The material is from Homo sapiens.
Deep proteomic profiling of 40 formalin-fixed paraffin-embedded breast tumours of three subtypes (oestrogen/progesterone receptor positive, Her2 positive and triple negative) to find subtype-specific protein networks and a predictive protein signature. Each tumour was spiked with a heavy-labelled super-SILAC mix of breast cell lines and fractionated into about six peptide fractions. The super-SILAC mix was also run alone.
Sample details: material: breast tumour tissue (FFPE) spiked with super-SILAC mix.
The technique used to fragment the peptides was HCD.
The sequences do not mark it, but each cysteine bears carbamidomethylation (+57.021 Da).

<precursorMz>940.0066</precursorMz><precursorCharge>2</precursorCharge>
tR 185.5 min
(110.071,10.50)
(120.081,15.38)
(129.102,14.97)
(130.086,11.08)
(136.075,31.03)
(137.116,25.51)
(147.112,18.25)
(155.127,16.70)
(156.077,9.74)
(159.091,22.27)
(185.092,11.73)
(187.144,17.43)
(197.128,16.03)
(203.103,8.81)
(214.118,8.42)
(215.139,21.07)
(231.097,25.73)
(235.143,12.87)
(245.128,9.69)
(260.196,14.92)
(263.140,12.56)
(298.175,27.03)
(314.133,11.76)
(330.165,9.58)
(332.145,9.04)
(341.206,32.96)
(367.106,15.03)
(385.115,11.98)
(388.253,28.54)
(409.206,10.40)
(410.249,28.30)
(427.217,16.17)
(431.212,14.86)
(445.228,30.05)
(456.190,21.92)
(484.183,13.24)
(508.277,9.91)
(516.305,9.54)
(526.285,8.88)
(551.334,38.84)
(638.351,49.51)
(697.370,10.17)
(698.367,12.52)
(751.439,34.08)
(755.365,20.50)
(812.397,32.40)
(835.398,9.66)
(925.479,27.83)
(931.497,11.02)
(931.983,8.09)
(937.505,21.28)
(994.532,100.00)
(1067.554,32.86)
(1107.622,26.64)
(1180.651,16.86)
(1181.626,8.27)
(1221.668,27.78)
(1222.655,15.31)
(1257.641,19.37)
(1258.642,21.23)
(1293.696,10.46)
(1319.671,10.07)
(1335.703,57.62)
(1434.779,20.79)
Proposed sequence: LTTEVNNLGWLSYGALK [very high]
Mods: none
Molecular formula: C86H135N21O26
Calculated monoisotopic mass: 1877.9887 Da
Error: +5.3 ppm
Bonds covered: 12 of 16
Protein's organism: Homo sapiens
Precursor neutral mass: 1877.999 Da
Fragment assignments:
994.532 y9
1335.703 y12
638.351 y6
751.439 y7
136.075 imm. Y
445.228 b4
388.253 y4
1221.668 y11
298.175 b3-H2O
1107.622 y10
231.097 internal TE
159.091 imm. W
937.505 y8
215.139 b2
1434.779 y13
755.365 b7-NH3
147.112 y1
187.144 a2
427.217 b4-H2O
197.128 b2-H2O
129.102 y1-H2O
260.196 y2
431.212 internal TTEV
314.133 internal TTE-H2O
185.092 internal TT-H2O
130.086 y1-NH3
931.497 p-NH3++
330.165 internal TEV
332.145 internal TTE
526.285 b5-H2O
203.103 internal TT
214.118 internal VN